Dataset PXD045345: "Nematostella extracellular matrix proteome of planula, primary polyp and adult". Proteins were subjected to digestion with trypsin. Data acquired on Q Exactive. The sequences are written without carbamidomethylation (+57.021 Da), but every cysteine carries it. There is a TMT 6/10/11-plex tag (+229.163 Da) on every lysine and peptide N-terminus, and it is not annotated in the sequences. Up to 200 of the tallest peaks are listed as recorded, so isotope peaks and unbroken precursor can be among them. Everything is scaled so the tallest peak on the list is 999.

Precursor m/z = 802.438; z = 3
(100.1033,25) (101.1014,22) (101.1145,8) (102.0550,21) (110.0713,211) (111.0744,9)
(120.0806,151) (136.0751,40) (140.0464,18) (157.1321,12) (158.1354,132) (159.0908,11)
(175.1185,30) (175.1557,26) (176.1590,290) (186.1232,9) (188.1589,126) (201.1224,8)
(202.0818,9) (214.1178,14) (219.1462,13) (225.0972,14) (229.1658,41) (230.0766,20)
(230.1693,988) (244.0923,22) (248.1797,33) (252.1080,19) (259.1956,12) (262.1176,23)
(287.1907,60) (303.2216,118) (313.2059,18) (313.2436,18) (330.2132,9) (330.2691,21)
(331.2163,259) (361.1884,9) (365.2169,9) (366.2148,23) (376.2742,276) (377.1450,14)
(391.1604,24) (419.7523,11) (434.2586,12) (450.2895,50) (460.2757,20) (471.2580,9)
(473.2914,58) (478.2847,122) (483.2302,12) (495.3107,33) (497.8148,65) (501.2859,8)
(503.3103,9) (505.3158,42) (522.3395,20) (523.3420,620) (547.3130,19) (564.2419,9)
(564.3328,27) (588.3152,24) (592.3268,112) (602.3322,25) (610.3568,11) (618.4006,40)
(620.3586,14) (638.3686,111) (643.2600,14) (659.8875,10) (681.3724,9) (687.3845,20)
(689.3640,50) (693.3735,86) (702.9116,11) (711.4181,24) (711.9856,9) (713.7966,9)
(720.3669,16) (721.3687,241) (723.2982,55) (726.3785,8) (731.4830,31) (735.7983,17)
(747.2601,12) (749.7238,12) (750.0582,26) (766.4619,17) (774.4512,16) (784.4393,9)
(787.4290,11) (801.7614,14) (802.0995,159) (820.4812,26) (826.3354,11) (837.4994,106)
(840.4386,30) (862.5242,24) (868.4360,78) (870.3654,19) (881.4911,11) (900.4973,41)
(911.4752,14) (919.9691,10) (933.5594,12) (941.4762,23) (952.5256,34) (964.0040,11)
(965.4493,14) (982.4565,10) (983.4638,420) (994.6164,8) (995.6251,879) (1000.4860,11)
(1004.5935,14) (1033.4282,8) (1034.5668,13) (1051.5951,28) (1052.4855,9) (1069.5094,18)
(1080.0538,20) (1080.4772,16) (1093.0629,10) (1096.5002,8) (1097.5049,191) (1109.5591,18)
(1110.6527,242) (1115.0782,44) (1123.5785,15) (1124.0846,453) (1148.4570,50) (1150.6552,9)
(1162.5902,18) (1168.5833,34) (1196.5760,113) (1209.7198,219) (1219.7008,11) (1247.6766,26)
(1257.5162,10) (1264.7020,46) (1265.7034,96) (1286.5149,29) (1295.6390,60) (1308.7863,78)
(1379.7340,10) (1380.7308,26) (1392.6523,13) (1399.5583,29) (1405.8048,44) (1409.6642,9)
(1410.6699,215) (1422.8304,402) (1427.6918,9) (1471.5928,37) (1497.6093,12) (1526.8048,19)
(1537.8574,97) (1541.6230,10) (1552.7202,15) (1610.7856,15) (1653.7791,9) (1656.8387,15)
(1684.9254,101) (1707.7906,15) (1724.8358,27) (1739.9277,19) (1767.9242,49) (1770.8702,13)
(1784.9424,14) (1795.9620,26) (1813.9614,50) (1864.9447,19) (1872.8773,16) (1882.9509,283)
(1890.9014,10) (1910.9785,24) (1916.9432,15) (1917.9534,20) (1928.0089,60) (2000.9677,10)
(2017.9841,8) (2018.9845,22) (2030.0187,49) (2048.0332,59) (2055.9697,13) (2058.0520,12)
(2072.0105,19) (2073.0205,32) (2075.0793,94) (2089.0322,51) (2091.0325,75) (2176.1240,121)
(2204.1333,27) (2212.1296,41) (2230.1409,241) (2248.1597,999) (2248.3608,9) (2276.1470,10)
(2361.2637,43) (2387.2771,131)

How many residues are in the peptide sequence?
It contains 14 residues.

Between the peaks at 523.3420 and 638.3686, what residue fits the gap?
The observed gap, 115.0266, agrees with the residue mass of aspartate (D), 115.0269.

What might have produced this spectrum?
TFNEFDNVVDKDFK 99%

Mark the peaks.
m/z 102.0550: immonium E
m/z 120.0806: immonium F
m/z 186.1232: int(NV-CO)
m/z 202.0818: int(DN-CO)
m/z 214.1178: int(NV)
m/z 230.0766: int(DN)
m/z 230.1693: whole tag
m/z 244.0923: int(NE)
m/z 262.1176: int(FN)
m/z 303.2216: a1
m/z 331.2163: b1
m/z 376.2742: y1
m/z 377.1450: int(FDN)
m/z 391.1604: int(FNE)
m/z 450.2895: a2
m/z 460.2757: b2-H2O
m/z 473.2914: int(DK)
m/z 478.2847: b2
m/z 523.3420: y2
m/z 547.3130: y5-NH3(2+)
m/z 564.3328: a3
m/z 588.3152: int(DKD)
m/z 592.3268: b3
m/z 620.3586: y3-H2O
m/z 638.3686: y3
m/z 687.3845: int(VDKD)
m/z 693.3735: a4
m/z 702.9116: y8-H2O(2+)
m/z 721.3687: b4
m/z 840.4386: a5
m/z 868.4360: b5
m/z 965.4493: b6-H2O
m/z 983.4638: b6
m/z 995.6251: y4
m/z 1069.5094: a7
m/z 1080.4772: b7-NH3
m/z 1097.5049: b7
m/z 1110.6527: y5
m/z 1168.5833: a8
m/z 1196.5760: b8
m/z 1209.7198: y6
m/z 1295.6390: b9
m/z 1308.7863: y7
m/z 1392.6523: b10-H2O
m/z 1405.8048: y8-NH3
m/z 1410.6699: b10
m/z 1422.8304: y8
m/z 1537.8574: y9
m/z 1684.9254: y10
m/z 1739.9277: a11
m/z 1767.9242: b11
m/z 1795.9620: y11-H2O
m/z 1813.9614: y11
m/z 1864.9447: b12-H2O
m/z 1882.9509: b12
m/z 1910.9785: y12-NH3
m/z 1928.0089: y12
m/z 2030.0187: b13
m/z 2058.0520: y13-NH3
m/z 2075.0793: y13

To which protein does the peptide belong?
Prominin-like protein (NEMVEDRAFT_v1g209704, A7SBH1), residues 205 to 218.